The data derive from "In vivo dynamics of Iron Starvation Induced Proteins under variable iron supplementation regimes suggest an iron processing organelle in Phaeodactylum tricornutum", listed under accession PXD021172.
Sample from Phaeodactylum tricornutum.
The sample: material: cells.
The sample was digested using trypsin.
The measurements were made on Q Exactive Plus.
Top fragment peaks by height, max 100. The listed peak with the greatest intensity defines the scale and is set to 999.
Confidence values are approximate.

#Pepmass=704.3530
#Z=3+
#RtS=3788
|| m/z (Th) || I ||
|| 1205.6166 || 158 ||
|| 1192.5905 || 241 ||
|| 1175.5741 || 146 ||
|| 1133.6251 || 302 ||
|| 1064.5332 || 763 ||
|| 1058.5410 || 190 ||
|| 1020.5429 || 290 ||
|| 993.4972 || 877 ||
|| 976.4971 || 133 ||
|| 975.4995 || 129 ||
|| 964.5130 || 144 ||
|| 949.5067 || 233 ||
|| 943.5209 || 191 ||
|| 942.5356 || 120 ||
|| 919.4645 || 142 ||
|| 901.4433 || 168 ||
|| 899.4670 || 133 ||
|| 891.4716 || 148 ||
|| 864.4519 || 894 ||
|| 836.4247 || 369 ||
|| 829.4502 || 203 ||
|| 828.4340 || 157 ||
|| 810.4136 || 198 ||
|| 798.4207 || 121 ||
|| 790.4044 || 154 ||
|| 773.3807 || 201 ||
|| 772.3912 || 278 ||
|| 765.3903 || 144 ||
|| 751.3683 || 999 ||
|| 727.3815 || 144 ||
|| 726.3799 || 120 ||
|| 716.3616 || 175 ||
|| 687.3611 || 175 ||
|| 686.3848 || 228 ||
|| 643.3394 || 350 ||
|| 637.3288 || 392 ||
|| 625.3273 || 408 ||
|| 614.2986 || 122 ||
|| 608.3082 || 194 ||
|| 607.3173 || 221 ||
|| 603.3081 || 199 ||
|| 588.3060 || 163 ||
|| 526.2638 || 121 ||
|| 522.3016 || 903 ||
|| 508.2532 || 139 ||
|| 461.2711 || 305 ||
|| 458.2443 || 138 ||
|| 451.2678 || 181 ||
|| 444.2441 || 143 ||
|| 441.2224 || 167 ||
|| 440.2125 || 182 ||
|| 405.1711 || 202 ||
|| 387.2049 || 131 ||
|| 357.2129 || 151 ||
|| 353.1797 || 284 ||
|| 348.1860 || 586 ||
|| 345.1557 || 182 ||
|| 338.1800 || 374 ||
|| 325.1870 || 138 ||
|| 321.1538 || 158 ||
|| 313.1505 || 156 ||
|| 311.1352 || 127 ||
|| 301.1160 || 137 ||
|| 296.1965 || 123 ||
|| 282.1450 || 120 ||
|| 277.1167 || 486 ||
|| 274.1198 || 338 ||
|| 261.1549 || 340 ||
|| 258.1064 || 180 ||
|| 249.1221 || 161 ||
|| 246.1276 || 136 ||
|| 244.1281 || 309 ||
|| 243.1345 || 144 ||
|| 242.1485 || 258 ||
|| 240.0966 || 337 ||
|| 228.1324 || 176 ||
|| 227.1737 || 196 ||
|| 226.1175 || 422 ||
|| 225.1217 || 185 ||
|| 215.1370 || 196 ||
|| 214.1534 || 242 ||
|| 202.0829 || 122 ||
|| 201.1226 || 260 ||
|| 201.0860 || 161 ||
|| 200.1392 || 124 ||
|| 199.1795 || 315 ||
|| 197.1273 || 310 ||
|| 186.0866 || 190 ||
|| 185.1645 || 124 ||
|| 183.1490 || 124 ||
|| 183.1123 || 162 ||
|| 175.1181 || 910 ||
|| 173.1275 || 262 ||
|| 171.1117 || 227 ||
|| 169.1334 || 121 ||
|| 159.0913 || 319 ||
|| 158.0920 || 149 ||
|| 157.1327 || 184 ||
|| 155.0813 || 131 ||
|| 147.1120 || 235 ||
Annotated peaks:
| m/z | ion |
|---|---|
| 158.0920 | y1-NH3 |
| 171.1117 | int(LG) |
| 175.1181 | y1 |
| 200.1392 | int(LN-CO) |
| 201.0860 | int(AE) |
| 214.1534 | a2 |
| 215.1370 | int(EL-CO) |
| 225.1217 | b2-NH3 |
| 228.1324 | int(LN) |
| 240.0966 | int(EQ-H2O) |
| 242.1485 | b2 |
| 243.1345 | int(EL) |
| 249.1221 | int(FE-CO) |
| 258.1064 | int(EQ) |
| 277.1167 | int(FE) |
| 282.1450 | b3-NH3 |
| 321.1538 | y2-NH3 |
| 338.1800 | y2 |
| 353.1797 | b4-NH3 |
| 440.2125 | b5-NH3 |
| 451.2678 | y3 |
| 522.3016 | y4 |
| 526.2638 | b6-H2O |
| 625.3273 | b7-H2O |
| 637.3288 | y5 |
| 643.3394 | b7 |
| 751.3683 | y6 |
| 772.3912 | b8-H2O |
| 773.3807 | b8-NH3 |
| 790.4044 | b8 |
| 864.4519 | y7 |
| 901.4433 | b9-H2O |
| 993.4972 | y8 |
| 1064.5332 | y9 |
| 1175.5741 | y10-NH3 |
| 1192.5905 | y10 |
Best match: QLGASSVFEQAELNDALYR [0.99]
Chemical formula: C92H143N25O32
Explained intensity: 49%
Bonds covered: 13 of 18
Observed mass: 2110.037 Da
Probably mixed in: IC[Carbamidomethyl]LAIANTFIDR (2+, m/z 703.88): b2 274.1198, b3 387.2049, b4 458.2443, y6 765.3903, y7 836.4247, y8 949.5067, y9 1020.5429, y10 1133.6251